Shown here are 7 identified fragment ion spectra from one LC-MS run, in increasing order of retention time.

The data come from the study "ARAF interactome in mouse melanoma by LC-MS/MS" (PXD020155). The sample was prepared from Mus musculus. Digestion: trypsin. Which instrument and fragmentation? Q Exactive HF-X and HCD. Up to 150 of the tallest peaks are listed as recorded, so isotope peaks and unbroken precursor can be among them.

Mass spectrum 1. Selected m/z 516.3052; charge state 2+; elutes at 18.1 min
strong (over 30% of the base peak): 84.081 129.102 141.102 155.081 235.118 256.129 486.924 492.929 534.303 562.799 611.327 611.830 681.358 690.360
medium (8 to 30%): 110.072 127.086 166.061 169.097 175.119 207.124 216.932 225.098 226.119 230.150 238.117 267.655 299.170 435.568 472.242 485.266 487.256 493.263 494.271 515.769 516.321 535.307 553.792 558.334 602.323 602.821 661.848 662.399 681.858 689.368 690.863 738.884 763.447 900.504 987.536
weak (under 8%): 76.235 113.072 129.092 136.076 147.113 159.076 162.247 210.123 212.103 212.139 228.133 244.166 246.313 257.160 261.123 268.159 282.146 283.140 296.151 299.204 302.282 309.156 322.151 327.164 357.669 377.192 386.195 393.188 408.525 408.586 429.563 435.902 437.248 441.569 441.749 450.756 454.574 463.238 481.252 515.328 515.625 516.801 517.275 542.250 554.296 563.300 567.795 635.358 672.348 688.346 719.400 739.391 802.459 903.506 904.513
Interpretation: KTIMPGTRK (90%)
Molecular formula: C44H82N14O12S
Calculated mass: 1030.5957 Da
Organism: Mus musculus
Interpreted peaks: {"611.33": "b6-NH3", "129.10": "y1-H2O", "84.08": "immonium K-NH3", "558.33": "y5", "689.37": "y6", "230.15": "b2", "802.46": "y7", "903.51": "y8", "212.14": "b2-H2O", "147.11": "y1", "672.35": "y6-NH3", "904.51": "y8 M+1"}

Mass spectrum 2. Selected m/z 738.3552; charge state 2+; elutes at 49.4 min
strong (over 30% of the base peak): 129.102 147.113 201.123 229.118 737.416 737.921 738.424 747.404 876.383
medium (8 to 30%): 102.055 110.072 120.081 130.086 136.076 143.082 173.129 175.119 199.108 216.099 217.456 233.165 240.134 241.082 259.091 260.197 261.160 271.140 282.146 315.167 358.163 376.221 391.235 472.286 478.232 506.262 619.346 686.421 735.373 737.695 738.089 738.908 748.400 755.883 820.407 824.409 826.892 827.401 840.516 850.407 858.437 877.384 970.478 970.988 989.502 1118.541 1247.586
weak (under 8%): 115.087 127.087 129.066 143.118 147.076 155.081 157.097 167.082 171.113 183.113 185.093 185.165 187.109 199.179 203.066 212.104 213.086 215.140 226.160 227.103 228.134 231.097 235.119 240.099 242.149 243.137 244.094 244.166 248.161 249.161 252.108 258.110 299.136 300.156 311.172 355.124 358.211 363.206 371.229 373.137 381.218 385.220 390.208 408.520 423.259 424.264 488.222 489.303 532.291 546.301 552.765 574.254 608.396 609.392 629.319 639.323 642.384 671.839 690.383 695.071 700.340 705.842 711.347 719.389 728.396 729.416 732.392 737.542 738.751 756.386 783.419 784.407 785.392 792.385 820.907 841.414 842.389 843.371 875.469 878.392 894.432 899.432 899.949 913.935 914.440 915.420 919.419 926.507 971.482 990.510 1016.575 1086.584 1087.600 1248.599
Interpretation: VEEENQGAIDMIK (99%)
Molecular formula: C61H102N16O24S
Calculated mass: 1474.6974 Da
Organism: Mus musculus
Interpreted peaks: {"129.10": "y1-H2O", "147.11": "y1", "201.12": "a2", "229.12": "b2", "747.40": "y7", "130.09": "y1-NH3", "506.26": "y4", "260.20": "y2", "989.50": "y9", "619.35": "y5", "1247.59": "y11", "1118.54": "y10", "358.16": "b3", "858.44": "y8-NH3", "391.24": "y3", "102.06": "immonium E", "690.38": "y6", "990.51": "y9 M+1", "373.14": "int EEN", "1248.60": "y11 M+1", "300.16": "int AID", "355.12": "int EEN-H2O", "875.47": "y8", "242.15": "int GAI"}

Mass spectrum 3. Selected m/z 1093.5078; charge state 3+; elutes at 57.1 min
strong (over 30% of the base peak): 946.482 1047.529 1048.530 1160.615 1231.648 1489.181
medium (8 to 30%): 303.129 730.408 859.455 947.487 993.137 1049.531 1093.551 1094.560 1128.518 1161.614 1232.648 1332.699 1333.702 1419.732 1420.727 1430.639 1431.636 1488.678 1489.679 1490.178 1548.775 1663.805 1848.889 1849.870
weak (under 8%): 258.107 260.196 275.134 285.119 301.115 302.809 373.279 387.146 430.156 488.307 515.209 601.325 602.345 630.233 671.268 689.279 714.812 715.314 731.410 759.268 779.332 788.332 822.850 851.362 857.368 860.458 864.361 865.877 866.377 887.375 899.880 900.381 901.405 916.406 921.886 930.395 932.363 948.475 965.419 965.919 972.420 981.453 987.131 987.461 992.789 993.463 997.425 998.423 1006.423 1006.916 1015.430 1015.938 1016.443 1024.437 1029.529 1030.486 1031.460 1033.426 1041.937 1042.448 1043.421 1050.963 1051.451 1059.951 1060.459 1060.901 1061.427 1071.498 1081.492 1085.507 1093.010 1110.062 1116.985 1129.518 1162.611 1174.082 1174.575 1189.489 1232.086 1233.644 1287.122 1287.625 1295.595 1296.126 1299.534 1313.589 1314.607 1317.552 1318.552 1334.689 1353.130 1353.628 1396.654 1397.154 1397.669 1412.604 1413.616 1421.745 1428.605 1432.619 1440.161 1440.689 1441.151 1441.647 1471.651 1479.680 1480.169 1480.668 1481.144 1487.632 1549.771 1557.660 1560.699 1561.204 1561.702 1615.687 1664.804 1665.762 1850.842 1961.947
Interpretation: SAGSPSSDQDEKQLGQDESTAITSEQNDILK (99%)
Molecular formula: C132H216N38O59
Calculated mass: 3277.5070 Da
Organism: Mus musculus
Interpreted peaks: {"1047.53": "y9", "1160.62": "y10", "1048.53": "y9 M+1", "946.48": "y8", "1489.18": "y27 2+ M+1", "1231.65": "y11", "1488.68": "y27 2+", "1489.68": "y27 2+ M+2", "1161.61": "y10 M+1", "1419.73": "y13", "1232.65": "y11 M+1", "1332.70": "y12", "1420.73": "y13 M+1", "947.49": "y8 M+1", "303.13": "b4", "1430.64": "b14", "1490.18": "y27 2+ M+3", "859.46": "y7", "1333.70": "y12 M+1", "1663.81": "y15", "1049.53": "y9 M+2", "1848.89": "y17", "1548.78": "y14", "730.41": "y6", "1431.64": "b14 M+1", "1397.15": "y25 2+ M+1", "1015.43": "b20-H2O 2+", "602.35": "y5", "285.12": "b4-H2O", "630.23": "int PSSDQD", "1051.45": "b21-NH3 2+", "1664.80": "y15 M+1", "1549.77": "y14 M+1", "260.20": "y2", "1162.61": "y10 M+2", "1396.65": "y25 2+", "1317.55": "b13", "258.11": "int EQ", "1353.63": "y24 2+ M+1", "1060.46": "b21 2+ M+1", "275.13": "a4", "1233.64": "y11 M+2", "1015.94": "b20-H2O 2+ M+1", "930.40": "b18 2+", "1050.96": "b21-H2O 2+", "1174.58": "y21 2+ M+1", "1561.20": "y29 2+ M+1", "1189.49": "b12", "860.46": "y7 M+1", "689.28": "b8", "1440.16": "y26 2+", "1287.63": "y23-NH3 2+ M+1", "373.28": "y3", "1287.12": "y23-NH3 2+", "865.88": "b17 2+", "1016.44": "b20-H2O 2+ M+2", "1029.53": "y9-H2O", "932.36": "b10", "1561.70": "y29 2+ M+2", "1174.08": "y21 2+", "1413.62": "b14-NH3", "866.38": "b17 2+ M+1", "921.89": "b18-NH3 2+", "1560.70": "y29 2+", "488.31": "y4", "1318.55": "b13 M+1", "515.21": "int PSSDQ", "1030.49": "y9-NH3", "1479.68": "y27-H2O 2+", "671.27": "b8-H2O", "430.16": "int GQDE", "1299.53": "b13-H2O", "1024.44": "b20 2+", "731.41": "y6 M+1", "857.37": "b17-NH3 2+", "1353.13": "y24 2+", "1059.95": "b21 2+", "1412.60": "b14-H2O", "1961.95": "y18", "301.12": "int GQD"}

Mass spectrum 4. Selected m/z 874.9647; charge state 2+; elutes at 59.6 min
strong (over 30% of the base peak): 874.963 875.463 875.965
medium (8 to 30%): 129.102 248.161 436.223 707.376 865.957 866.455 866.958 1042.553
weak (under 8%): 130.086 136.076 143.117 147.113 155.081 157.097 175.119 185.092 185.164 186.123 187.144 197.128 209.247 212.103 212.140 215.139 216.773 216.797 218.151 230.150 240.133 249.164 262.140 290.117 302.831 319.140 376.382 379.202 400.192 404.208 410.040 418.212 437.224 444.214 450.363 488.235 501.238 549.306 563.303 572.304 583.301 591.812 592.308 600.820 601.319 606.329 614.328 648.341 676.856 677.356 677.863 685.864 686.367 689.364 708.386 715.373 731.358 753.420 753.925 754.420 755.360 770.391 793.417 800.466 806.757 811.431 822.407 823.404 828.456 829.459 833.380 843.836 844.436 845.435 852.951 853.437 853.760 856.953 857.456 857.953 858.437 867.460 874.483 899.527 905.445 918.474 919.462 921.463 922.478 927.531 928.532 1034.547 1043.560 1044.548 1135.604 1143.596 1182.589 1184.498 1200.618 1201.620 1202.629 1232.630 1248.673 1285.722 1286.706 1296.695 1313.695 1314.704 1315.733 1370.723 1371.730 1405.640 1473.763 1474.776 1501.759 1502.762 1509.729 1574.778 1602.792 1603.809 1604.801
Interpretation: QDRTLTIVDTGIGMTK (99%)
Molecular formula: C73H129N21O26S
Calculated mass: 1747.9138 Da
Organism: Mus musculus
Interpreted peaks: {"875.46": "parent 2+ M+1", "874.96": "parent 2+", "875.97": "parent 2+ M+2", "866.46": "parent-H2O 2+ M+1", "865.96": "parent-H2O 2+", "1042.55": "b9", "866.96": "parent-H2O 2+ M+2", "436.22": "y4", "707.38": "y7", "248.16": "y2", "129.10": "y1-H2O", "1043.56": "b9 M+1", "147.11": "y1", "927.53": "b8", "753.42": "y14 2+", "1200.62": "b11", "1370.72": "b13", "1313.70": "b12", "822.41": "y8", "828.46": "b7", "753.93": "y14 2+ M+1", "867.46": "parent-H2O 2+ M+3", "606.33": "y6", "379.20": "y3", "921.46": "y9", "708.39": "y7 M+1", "1501.76": "b14", "1314.70": "b12 M+1", "1371.73": "b13 M+1", "928.53": "b8 M+1", "230.15": "y2-H2O", "1201.62": "b11 M+1", "1502.76": "b14 M+1", "437.22": "y4 M+1", "592.31": "b11-NH3 2+", "130.09": "y1-NH3", "549.31": "y5", "591.81": "b11-H2O 2+", "572.30": "b10 2+", "1474.78": "a14 M+1", "715.37": "b6", "1143.60": "b10", "1202.63": "b11 M+2", "1473.76": "a14", "1034.55": "y10", "1135.60": "y11", "1602.79": "b15", "829.46": "b7 M+1", "811.43": "b7-NH3", "686.37": "b13 2+ M+1", "689.36": "y7-H2O", "1603.81": "b15 M+1", "601.32": "b11 2+ M+1", "1296.70": "b12-NH3", "600.82": "b11 2+", "614.33": "b5", "563.30": "b10-H2O 2+", "899.53": "a8", "676.86": "b13-H2O 2+", "800.47": "a7", "823.40": "y8 M+1", "1248.67": "y12", "501.24": "b4", "418.21": "y4-H2O", "685.86": "b13 2+", "400.19": "b3", "187.14": "int TL-CO", "1604.80": "b15 M+2", "677.86": "b13-H2O 2+ M+2", "677.36": "b13-H2O 2+ M+1", "197.13": "int TL-H2O", "648.34": "b12-H2O 2+", "215.14": "int TL", "249.16": "y2 M+1", "290.12": "int GMT"}

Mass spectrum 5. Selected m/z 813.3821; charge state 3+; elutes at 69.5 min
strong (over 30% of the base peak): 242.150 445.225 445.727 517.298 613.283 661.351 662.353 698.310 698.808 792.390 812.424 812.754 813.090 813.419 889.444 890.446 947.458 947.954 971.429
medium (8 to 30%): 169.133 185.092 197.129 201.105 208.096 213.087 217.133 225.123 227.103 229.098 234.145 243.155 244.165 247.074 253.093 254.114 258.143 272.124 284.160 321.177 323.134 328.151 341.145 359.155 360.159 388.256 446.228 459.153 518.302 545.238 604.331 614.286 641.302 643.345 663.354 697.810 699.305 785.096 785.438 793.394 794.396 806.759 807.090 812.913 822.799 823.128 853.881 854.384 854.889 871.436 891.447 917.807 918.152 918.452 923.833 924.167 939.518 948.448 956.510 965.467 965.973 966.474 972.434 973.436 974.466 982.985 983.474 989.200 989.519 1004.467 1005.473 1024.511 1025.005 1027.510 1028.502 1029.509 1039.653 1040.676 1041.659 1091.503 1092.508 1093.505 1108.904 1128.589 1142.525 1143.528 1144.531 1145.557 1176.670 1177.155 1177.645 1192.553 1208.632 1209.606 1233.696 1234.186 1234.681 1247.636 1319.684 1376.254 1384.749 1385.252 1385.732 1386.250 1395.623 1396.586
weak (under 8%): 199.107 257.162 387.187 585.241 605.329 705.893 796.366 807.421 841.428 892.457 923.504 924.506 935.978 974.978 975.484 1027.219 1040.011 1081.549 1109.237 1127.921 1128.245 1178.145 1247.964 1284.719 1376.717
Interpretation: MDINAPDMDVQGPDWHLKMPK (90%)
Molecular formula: C106H164N28O32S3
Calculated mass: 2437.1229 Da
Organism: Mus musculus
Interpreted peaks: {"947.46": "y16 2+", "947.95": "y16 2+ M+1", "247.07": "b2", "244.17": "y2", "1208.63": "y10", "982.99": "y17 2+", "948.45": "y16 2+ M+2", "1145.56": "y20-NH3 2+", "545.24": "b5", "974.47": "y17-NH3 2+", "939.52": "y7", "841.43": "y14 2+", "1040.01": "y18 2+"}

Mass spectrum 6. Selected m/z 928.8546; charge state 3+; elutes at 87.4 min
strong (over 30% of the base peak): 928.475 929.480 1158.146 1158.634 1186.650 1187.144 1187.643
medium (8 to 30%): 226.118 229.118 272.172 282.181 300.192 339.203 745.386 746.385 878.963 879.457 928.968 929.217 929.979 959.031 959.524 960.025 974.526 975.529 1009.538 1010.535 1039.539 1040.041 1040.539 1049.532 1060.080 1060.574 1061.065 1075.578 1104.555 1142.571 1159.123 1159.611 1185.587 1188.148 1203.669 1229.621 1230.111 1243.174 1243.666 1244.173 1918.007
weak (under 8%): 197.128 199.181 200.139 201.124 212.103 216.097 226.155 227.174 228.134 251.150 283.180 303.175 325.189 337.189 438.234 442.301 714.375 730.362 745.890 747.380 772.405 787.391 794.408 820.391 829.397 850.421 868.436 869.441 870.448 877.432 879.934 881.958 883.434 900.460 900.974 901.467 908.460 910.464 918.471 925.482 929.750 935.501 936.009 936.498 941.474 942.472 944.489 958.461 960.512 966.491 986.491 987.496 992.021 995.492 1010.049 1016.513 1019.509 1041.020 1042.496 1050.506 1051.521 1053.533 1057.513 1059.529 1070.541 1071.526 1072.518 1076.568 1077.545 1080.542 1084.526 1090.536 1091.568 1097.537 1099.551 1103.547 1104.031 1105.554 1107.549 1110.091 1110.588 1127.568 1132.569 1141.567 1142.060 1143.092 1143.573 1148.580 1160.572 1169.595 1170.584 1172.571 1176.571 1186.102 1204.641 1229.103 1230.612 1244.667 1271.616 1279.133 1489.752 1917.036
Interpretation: VSLLGPVTTPEFQLVKTPLSSSLSQR (90%)
Molecular formula: C125H210N32O39
Calculated mass: 2783.5433 Da
Organism: Mus musculus
Interpreted peaks: {"1187.14": "y22 2+ M+1", "1186.65": "y22 2+", "1187.64": "y22 2+ M+2", "1158.15": "y21 2+", "282.18": "b3-H2O", "974.53": "y9", "959.03": "y17 2+", "959.52": "y17 2+ M+1", "1060.57": "y19 2+ M+1", "1075.58": "y10", "1060.08": "y19 2+", "1203.67": "y11", "746.39": "y7-H2O", "975.53": "y9 M+1", "1188.15": "y22 2+ M+3", "960.03": "y17 2+ M+2", "300.19": "b3", "1009.54": "y18 2+", "1244.17": "y23 2+ M+2", "1243.67": "y23 2+ M+1", "1243.17": "y23 2+", "1917.04": "y17", "1244.67": "y23 2+ M+3", "442.30": "int LVKT", "303.18": "y2"}

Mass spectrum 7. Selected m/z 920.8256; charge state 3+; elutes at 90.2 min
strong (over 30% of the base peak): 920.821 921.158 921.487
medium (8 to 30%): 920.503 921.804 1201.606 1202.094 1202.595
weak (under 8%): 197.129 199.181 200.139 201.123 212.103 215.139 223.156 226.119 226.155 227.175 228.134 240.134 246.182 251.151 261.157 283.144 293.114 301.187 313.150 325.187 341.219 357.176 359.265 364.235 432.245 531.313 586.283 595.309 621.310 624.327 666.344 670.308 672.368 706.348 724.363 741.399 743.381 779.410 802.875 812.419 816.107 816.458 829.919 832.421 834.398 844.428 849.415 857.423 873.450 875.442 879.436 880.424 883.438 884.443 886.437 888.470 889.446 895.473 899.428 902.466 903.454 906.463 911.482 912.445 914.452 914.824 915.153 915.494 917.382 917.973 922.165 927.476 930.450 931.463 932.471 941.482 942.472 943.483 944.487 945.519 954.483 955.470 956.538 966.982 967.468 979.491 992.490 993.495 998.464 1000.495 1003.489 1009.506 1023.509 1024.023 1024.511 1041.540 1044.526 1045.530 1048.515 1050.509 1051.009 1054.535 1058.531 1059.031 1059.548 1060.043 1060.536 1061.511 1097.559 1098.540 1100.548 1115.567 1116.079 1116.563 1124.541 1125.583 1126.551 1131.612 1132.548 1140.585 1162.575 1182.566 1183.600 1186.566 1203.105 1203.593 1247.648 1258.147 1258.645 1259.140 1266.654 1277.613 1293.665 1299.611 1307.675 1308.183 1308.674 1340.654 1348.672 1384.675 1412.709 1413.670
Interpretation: AGADEERAETARLSSFIGAIAIGDLVK (90%)
Molecular formula: C119H198N34O41
Calculated mass: 2759.4454 Da
Organism: Mus musculus
Interpreted peaks: {"921.49": "parent 3+ M+2", "921.16": "parent 3+ M+1", "920.82": "parent 3+", "1201.61": "b24 2+", "1059.03": "b21 2+", "1258.65": "b25 2+ M+1", "1308.18": "b26 2+ M+1", "1258.15": "b25 2+", "966.98": "b19 2+", "1307.68": "b26 2+", "1259.14": "b25 2+ M+2", "1308.67": "b26 2+ M+2", "1023.51": "b20 2+", "1115.57": "b22 2+", "1050.51": "b21-NH3 2+", "246.18": "y2", "931.46": "b18 2+", "915.15": "parent-H2O 3+ M+1", "1051.01": "b21-NH3 2+ M+1", "357.18": "int AIGD", "914.82": "parent-H2O 3+", "359.27": "y3", "915.49": "parent-H2O 3+ M+2", "531.31": "y5"}